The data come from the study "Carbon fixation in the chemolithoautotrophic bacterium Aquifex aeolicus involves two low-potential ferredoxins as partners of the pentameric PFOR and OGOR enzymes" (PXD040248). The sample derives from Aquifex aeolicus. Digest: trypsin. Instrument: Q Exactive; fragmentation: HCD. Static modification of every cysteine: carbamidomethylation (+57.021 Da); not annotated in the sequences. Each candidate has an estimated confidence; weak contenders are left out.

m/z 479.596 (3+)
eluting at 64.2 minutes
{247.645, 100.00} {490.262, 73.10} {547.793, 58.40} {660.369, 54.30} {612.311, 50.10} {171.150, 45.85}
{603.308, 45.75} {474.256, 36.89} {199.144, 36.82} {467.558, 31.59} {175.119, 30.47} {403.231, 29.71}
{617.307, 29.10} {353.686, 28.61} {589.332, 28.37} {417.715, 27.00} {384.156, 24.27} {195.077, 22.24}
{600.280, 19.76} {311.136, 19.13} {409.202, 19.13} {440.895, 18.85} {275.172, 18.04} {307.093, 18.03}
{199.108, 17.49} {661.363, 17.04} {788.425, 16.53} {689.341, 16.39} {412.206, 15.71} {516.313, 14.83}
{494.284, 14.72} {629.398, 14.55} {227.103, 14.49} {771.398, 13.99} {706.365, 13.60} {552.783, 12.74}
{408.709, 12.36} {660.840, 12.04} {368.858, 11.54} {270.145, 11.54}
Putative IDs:
* VVVSTYQAVSGAGAK (confident, 99%)
PTMs: none | Molecular formula: C63H105N17O21 | Calculated mass: 1435.7671 Da | Cleavages seen: 7 of 14 | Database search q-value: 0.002 | Residues whose order the peaks leave open: V3-Y6, G11-A12, G13-K15
Assignments: 490.262 y6 | 660.369 y8 | 171.150 a2 | 199.144 b2 | 403.231 y5 | 589.332 y7 | 275.172 y3 | 788.425 y9 | 771.398 y9-17 | 660.840 y14-17(2+)